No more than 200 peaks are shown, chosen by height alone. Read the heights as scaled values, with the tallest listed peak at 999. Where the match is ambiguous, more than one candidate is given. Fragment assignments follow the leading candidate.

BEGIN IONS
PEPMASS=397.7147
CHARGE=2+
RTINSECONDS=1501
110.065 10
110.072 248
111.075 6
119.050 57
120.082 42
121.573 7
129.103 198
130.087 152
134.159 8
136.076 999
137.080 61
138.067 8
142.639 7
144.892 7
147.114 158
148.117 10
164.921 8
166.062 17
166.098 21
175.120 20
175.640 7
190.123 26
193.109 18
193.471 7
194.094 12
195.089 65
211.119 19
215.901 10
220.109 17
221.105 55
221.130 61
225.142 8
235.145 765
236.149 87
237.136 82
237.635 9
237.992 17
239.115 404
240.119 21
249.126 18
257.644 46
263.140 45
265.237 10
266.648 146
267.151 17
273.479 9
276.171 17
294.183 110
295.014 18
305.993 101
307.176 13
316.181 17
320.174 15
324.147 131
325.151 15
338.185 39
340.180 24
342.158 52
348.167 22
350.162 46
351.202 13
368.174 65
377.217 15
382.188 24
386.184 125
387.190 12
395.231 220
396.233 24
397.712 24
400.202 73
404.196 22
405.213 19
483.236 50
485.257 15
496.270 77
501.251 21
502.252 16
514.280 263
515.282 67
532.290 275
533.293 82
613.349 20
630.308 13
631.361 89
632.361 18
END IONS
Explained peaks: 147.114 y1+ +K | 294.183 y2+ +F | 395.231 y3+ +T | 532.290 y4+ +H | 266.648 y4++ | 631.361 y5+ +V | 316.181 y5++ | 263.140 b2+ +YV | 400.202 b3+ +H | 501.251 b4+ +T | 129.103 y1-H2O+ | 130.087 y1-NH3+ | 276.171 y2-H2O+ | 377.217 y3-H2O+ | 514.280 y4-H2O+ | 257.644 y4-H2O++ | 613.349 y5-H2O+ | 307.176 y5-H2O++ | 382.188 b3-H2O+ | 483.236 b4-H2O+ | 630.308 b5-H2O+ | 235.145 a2+ | 211.119 HT-CO internal | 221.105 HT-H2O internal | 221.130 TF-CO internal | 237.136 VH internal | 239.115 HT internal | 249.126 TF internal | 320.174 VHT-H2O internal | 338.185 VHT internal | 368.174 HTF-H2O internal | 386.184 HTF internal | 485.257 VHTF internal | 110.072 H immonium | 120.082 F immonium | 136.076 Y immonium | 111.075 H immonium M+1 | 137.080 Y immonium M+1 | 148.117 y1+ M+1 | 236.149 a2+ M+1 | 240.119 HT internal M+1 | 267.151 y4++ M+1 | 387.190 HTF internal M+1 | 396.233 y3+ M+1 | 515.282 y4-H2O+ M+1 | 533.293 y4+ M+1 | 632.361 y5+ M+1
Peptide: YVHTFK
ID confidence: confident, 98%
Alternatives: none in contention
PTMs: none; Formula: C39H55N9O9; Precursor error: +3.2 ppm; Bond coverage: 5 of 5; Precursor neutral mass: 793.415 Da; Stretches of unproven order: none

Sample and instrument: Sample: Homo sapiens. Cleavage enzyme: trypsin. Ions fragmented via HCD.